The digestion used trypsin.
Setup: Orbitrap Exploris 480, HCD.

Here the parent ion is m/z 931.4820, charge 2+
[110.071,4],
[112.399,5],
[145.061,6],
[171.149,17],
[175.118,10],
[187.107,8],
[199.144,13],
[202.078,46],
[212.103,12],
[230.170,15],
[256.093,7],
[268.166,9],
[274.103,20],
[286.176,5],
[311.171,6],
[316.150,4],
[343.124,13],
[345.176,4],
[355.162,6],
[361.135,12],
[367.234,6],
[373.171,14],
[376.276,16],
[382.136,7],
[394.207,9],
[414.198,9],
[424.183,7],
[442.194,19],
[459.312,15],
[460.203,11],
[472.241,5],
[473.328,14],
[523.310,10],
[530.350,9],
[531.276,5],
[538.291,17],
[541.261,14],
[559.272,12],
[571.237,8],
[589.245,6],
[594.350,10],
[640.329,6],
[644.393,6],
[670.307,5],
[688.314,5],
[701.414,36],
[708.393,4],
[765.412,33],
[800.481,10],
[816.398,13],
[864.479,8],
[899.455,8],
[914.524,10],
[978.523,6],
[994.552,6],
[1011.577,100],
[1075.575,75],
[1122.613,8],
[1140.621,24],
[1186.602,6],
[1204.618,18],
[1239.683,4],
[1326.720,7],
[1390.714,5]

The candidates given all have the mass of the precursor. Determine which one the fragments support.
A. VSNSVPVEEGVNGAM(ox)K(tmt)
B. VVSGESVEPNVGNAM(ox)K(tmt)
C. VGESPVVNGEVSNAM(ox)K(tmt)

Selected: B, VVSGESVEPNVGNAM(ox)K(tmt).

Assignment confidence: very high
Ions assigned: a2 = 171.15 | b2 = 199.14 | whole tag = 230.17 | int SGE-H2O = 256.09 | b3-H2O = 268.17 | int SGE = 274.10 | b3 = 286.18 | int PNV = 311.17 | int ESV = 316.15 | int SGES = 361.14 | int VSGE = 373.17 | y1 = 376.28 | y2-CH4SO = 459.31 | b5 = 472.24 | y2 = 523.31 | y3-CH4SO = 530.35 | a6 = 531.28 | y8²⁺ = 538.29 | b6-H2O = 541.26 | b6 = 559.27 | y3 = 594.35 | b7-H2O = 640.33 | y4-CH4SO = 644.39 | y5-CH4SO = 701.41 | y4 = 708.39 | y5 = 765.41 | y6-CH4SO = 800.48 | y6 = 864.48 | y7-CH4SO = 914.52 | y7 = 978.52 | y8-CH4SO = 1011.58 | y8 = 1075.58 | y9-CH4SO = 1140.62 | y9-H2O = 1186.60 | y9 = 1204.62 | y10-CH4SO = 1239.68 | y11-CH4SO = 1326.72 | y11 = 1390.71